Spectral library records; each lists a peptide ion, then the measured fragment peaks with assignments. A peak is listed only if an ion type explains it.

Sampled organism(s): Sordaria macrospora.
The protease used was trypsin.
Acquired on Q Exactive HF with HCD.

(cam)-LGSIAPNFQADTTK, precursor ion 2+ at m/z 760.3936
pic 129.102 / 34 y1-H2O; pic 130.086 / 26 y1-NH3; pic 143.118 / 1000 a1; pic 169.097 / 26 int AP; pic 173.128 / 33 int SI-CO; pic 183.112 / 28 int SI-H2O; pic 200.140 / 89 a2; pic 201.123 / 25 int SI; pic 212.104 / 104 int PN; pic 228.134 / 407 b2
pic 248.161 / 26 y2; pic 287.174 / 36 a3; pic 297.156 / 493 b3-H2O; pic 315.167 / 287 b3; pic 359.172 / 68 int PNF; pic 400.256 / 75 a4; pic 410.240 / 327 b4-H2O; pic 428.249 / 45 b4; pic 464.236 / 75 y4; pic 499.290 / 28 b5
pic 535.272 / 106 y5; pic 558.270 / 30 int PNFQA; pic 663.328 / 34 y6; pic 673.297 / 104 int PNFQAD; pic 810.398 / 42 y7; pic 924.434 / 38 y8; pic 1021.497 / 636 y9; pic 1092.533 / 286 y10; pic 1205.616 / 82 y11; pic 1292.640 / 37 y12
pic 1349.659 / 107 y13
Reliability: 85%